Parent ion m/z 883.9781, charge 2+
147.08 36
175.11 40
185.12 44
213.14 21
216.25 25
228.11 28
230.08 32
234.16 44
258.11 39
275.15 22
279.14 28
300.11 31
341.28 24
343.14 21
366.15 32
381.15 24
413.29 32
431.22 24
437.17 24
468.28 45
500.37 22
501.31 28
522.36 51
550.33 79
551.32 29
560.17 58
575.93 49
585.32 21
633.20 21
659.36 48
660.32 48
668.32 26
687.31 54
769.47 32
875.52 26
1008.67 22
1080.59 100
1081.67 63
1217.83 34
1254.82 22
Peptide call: ADLLHHPTITSISFSK (98%)
PTMs: none
Elemental formula: C80H127N21O24
Calculated mass: 1765.9363 Da
Mass error: +3.0 ppm
Matched intensity: 52%
Bond coverage: 10 of 15
Source protein: Paraflagellar rod component (Tb10.6k15.0810, Q38A18)
Observed mass: 1765.942 Da
Stretches of unproven order: A1-L3, P7-I9, S11-I12
Marked peaks: 1080.59 y10; 550.33 b5; 1081.67 y10+i; 687.31 b6; 522.36 a5; 659.36 a6; 468.28 y4; 234.16 y2; 147.08 y1; 1217.83 y11; 769.47 y7; 413.29 b4; 300.11 b3; 551.32 b5+i; 668.32 y6; 216.25 y2-18; 381.15 y3

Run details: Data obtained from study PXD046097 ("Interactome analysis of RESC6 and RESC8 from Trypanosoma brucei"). The sample analysed here came from Trypanosoma brucei. Conditions of this sample: strain: procyclic form 29-13; material: mitochondrial extract; extract: streptavidin pulldown of biotinylated proteins; genotype: parental (no TurboID). The protein sample was treated with trypsin for digestion. Recorded with HCD fragmentation (instrument: Orbitrap Fusion Lumos). Fragments were measured at unit resolution, so match them within 0.5 m/z.